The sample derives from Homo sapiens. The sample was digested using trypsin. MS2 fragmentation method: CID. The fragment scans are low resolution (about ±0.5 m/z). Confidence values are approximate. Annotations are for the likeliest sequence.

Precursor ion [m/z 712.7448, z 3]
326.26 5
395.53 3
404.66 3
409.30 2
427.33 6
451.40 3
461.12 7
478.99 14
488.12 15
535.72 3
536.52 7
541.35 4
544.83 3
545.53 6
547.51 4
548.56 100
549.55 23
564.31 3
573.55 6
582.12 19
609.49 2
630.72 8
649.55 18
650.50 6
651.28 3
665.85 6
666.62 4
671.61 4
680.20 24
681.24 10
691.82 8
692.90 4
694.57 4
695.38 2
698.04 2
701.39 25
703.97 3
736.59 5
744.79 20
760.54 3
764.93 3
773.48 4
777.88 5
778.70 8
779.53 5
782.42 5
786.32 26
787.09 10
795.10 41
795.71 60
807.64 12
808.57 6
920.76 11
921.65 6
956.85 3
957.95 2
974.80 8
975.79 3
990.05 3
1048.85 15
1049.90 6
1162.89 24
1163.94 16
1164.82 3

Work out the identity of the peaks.
mz,ion
548.56,y2
649.55,y3
778.70,y4
974.80,y6
488.12,y6^2
694.57,b4
807.64,b5
920.76,b6
1048.85,b7
1162.89,b8
582.12,b8^2
630.72,b9^2
680.20,b10^2
744.79,b11^2
795.10,b12^2
956.85,y6-H2O
786.32,b12-H2O^2
549.55,y2 isotope
650.50,y3 isotope
695.38,b4 isotope
808.57,b5 isotope
921.65,b6 isotope
975.79,y6 isotope
1049.90,b7 isotope
1163.94,b8 isotope

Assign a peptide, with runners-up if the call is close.
(tmtpro)-NSSTIIQNPVETPK(tmtpro)
How sure: firm